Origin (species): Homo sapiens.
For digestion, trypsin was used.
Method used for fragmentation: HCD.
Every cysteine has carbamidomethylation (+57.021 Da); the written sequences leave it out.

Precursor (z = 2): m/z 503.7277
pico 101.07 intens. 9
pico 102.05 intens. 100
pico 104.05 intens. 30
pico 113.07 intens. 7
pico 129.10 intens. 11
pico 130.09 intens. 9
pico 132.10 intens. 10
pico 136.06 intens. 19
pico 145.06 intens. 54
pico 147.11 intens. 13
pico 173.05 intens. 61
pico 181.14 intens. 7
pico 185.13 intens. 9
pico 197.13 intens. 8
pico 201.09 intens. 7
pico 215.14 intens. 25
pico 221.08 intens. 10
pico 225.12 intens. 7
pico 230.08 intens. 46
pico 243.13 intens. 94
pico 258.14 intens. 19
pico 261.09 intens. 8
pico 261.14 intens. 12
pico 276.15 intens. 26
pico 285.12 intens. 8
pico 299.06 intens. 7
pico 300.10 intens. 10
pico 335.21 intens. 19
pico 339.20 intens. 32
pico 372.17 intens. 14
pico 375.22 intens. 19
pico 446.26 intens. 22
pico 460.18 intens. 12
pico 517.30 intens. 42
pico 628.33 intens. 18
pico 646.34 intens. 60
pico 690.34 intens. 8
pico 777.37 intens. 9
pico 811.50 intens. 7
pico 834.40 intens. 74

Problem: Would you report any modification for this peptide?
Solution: Yes, the peptide has carbamylation on the N-terminus.

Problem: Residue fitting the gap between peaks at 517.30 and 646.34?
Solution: The gap is 129.04, which matches glutamate (E), residue mass 129.04.

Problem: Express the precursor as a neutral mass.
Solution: 1005.441 Da; that is (m/z − 1.00728) times 2.

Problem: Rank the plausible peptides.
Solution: (+43.01)-EGMEAAVEK - 0.99

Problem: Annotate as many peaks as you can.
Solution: immonium E 102.05, immonium M 104.05, y1-H2O 129.10, y1-NH3 130.09, a1 145.06, y1 147.11, b1 173.05, internal EA 201.09, b2 230.08, y2-H2O 258.14, internal ME 261.09, y2 276.15, y3 375.22, y4 446.26, y5 517.30, y6-H2O 628.33, y6 646.34, y7 777.37, y8 834.40

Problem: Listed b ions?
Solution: b1 and b2.